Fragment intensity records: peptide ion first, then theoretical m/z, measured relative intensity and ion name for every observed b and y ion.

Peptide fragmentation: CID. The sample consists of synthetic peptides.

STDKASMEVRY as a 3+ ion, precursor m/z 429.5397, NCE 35
182.081 <40> = y(1)
189.087 <100> = b(2)
219.129 <10> = y(3)++
283.650 <20> = y(4)++
295.643 <20> = b(6)++
338.182 <100> = y(2)
349.171 <90> = y(5)++
361.163 <30> = b(7)++
392.687 <20> = y(6)++
437.251 <220> = y(3)
492.253 <40> = y(8)++
503.246 <10> = b(5)
549.766 <1000> = y(9)++
553.269 <50> = b(10)++
566.293 <260> = y(4)
590.278 <60> = b(6)
600.290 <60> = y(10)++
697.334 <20> = y(5)
721.319 <30> = b(7)

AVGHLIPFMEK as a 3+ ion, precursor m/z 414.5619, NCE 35
171.113 <60> = b(2)
296.184 <170> = b(6)++
326.162 <490> = y(5)++
344.711 <40> = b(7)++
365.193 <10> = b(4)
407.196 <30> = y(3)
478.277 <70> = b(5)
536.286 <1000> = y(9)++
554.264 <40> = y(4)
585.821 <50> = y(10)++
591.361 <230> = b(6)
651.317 <370> = y(5)

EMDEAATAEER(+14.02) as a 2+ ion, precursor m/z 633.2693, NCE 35
189.135 <70> = y(1)
261.090 <40> = b(2)
318.177 <140> = y(2)
345.674 <10> = y(6)++
376.117 <30> = b(3)
381.193 <20> = y(7)++
445.714 <30> = y(8)++
447.220 <460> = y(3)
503.228 <70> = y(9)++
505.160 <110> = b(4)
518.257 <740> = y(4)
568.748 <140> = y(10)++
576.197 <280> = b(5)
619.305 <1000> = y(5)
647.234 <100> = b(6)
690.342 <940> = y(6)
748.282 <110> = b(7)
761.379 <450> = y(7)
819.319 <90> = b(8)
890.421 <110> = y(8)
948.362 <50> = b(9)
1005.448 <240> = y(9)
1077.404 <90> = b(10)
1136.489 <30> = y(10)

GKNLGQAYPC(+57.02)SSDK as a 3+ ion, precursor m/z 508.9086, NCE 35
186.124 <40> = b(2)
207.129 <10> = b(4)++
235.640 <20> = b(5)++
299.669 <10> = b(6)++
335.188 <30> = b(7)++
347.147 <420> = y(6)++
349.172 <30> = y(3)
413.251 <40> = b(4)
416.719 <440> = b(8)++
428.679 <50> = y(7)++
436.204 <20> = y(4)
464.197 <20> = y(8)++
465.246 <30> = b(9)++
545.261 <10> = b(10)++
556.737 <30> = y(10)++
588.777 <20> = b(11)++
596.234 <40> = y(5)
598.331 <40> = b(6)
669.368 <70> = b(7)
670.301 <40> = y(12)++
693.287 <1000> = y(6)
832.431 <130> = b(8)
856.351 <40> = y(7)
927.388 <20> = y(8)

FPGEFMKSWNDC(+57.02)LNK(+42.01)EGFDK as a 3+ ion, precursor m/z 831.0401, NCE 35
245.128 <29> = b(2)
262.140 <44> = y(2)
298.140 <15> = y(5)++
302.150 <29> = b(3)
383.193 <29> = y(6)++
409.208 <59> = y(3)
419.202 <44> = b(7)++
431.193 <132> = b(4)
440.214 <29> = y(7)++
462.718 <29> = b(8)++
466.230 <221> = y(4)
496.756 <44> = y(8)++
555.758 <44> = b(9)++
576.771 <73> = y(9)++
578.261 <88> = b(5)
595.272 <206> = y(5)
612.779 <59> = b(10)++
634.285 <73> = y(10)++
670.292 <294> = b(11)++
691.306 <132> = y(11)++
709.301 <206> = b(6)
750.308 <103> = b(12)++
765.378 <250> = y(6)
784.346 <132> = y(12)++
806.850 <162> = b(13)++
837.396 <29> = b(7)
863.871 <103> = b(14)++
879.421 <426> = y(7)
891.909 <103> = y(14)++
924.428 <44> = b(8)
948.924 <88> = b(15)++
957.430 <235> = y(15)++
992.505 <250> = y(8)
1013.445 <103> = b(16)++
1030.964 <162> = y(16)++
1041.956 <73> = b(17)++
1095.485 <191> = y(17)++
1110.508 <73> = b(9)
1115.490 <191> = b(18)++
1123.996 <1000> = y(18)++
1152.535 <309> = y(9)
1173.004 <250> = b(19)++
1224.551 <29> = b(10)
1267.562 <118> = y(10)
1339.578 <59> = b(11)
1381.605 <44> = y(11)
1654.717 <15> = y(13)

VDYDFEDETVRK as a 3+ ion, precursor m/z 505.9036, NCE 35
215.103 <130> = b(2)
374.203 <20> = y(6)++
378.166 <10> = b(3)
512.259 <50> = y(8)++
569.772 <80> = y(9)++
651.304 <320> = y(10)++
708.818 <1000> = y(11)++

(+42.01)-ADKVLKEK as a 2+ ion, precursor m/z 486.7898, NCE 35
147.113 <90> = y(1)
228.626 <40> = b(4)++
229.082 <40> = b(2)
259.171 <40> = y(4)++
276.155 <200> = y(2)
308.705 <20> = y(5)++
349.216 <20> = b(6)++
357.177 <190> = b(3)
372.753 <770> = y(6)++
404.250 <360> = y(3)
413.737 <90> = b(7)++
430.266 <500> = y(7)++
456.245 <600> = b(4)
517.334 <830> = y(4)
569.329 <400> = b(5)
616.403 <1000> = y(5)
697.424 <230> = b(6)
744.498 <110> = y(6)
826.467 <390> = b(7)
859.525 <80> = y(7)

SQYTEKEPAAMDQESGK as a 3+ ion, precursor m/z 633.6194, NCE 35
216.098 <120> = b(2)
291.166 <30> = y(3)
379.161 <50> = b(3)
397.671 <40> = y(7)++
420.209 <20> = y(4)
433.698 <60> = b(7)++
480.209 <10> = b(4)
482.225 <40> = b(8)++
517.743 <400> = b(9)++
548.267 <50> = y(5)
553.262 <210> = b(10)++
581.756 <20> = y(11)++
609.251 <30> = b(5)
618.782 <120> = b(11)++
645.803 <40> = y(12)++
663.294 <190> = y(6)
676.295 <40> = b(12)++
710.325 <50> = y(13)++
737.346 <10> = b(6)
740.325 <30> = b(13)++
760.849 <310> = y(14)++
794.335 <190> = y(7)
804.846 <10> = b(14)++
842.380 <1000> = y(15)++
848.362 <40> = b(15)++
865.372 <140> = y(8)
866.389 <170> = b(7)
876.873 <10> = b(16)++
906.409 <10> = y(16)++
936.409 <20> = y(9)
1033.462 <30> = y(10)
1034.479 <70> = b(9)
1105.516 <20> = b(10)

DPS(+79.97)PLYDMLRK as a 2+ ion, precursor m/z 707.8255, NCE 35
413.218 <20> = y(6)++
518.286 <90> = y(8)++
547.338 <40> = y(4)
590.222 <10> = b(5)
601.786 <720> = y(9)++
650.312 <1000> = y(10)++
662.365 <20> = y(5)
753.286 <10> = b(6)
868.312 <10> = b(7)
1035.566 <30> = y(8)

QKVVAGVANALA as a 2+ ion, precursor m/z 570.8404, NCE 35
203.139 <90> = y(2)
257.161 <120> = b(2)
274.176 <30> = y(3)
341.716 <10> = b(7)++
356.229 <80> = b(3)
377.235 <10> = b(8)++
388.219 <50> = y(4)
434.256 <100> = b(9)++
455.298 <290> = b(4)
459.256 <290> = y(5)
469.775 <710> = b(10)++
506.811 <370> = y(11)++
526.335 <1000> = b(5)
558.325 <130> = y(6)
583.356 <60> = b(6)
615.346 <180> = y(7)
682.425 <410> = b(7)
686.383 <320> = y(8)
753.462 <140> = b(8)
785.452 <70> = y(9)
867.505 <80> = b(9)
884.520 <80> = y(10)
938.542 <330> = b(10)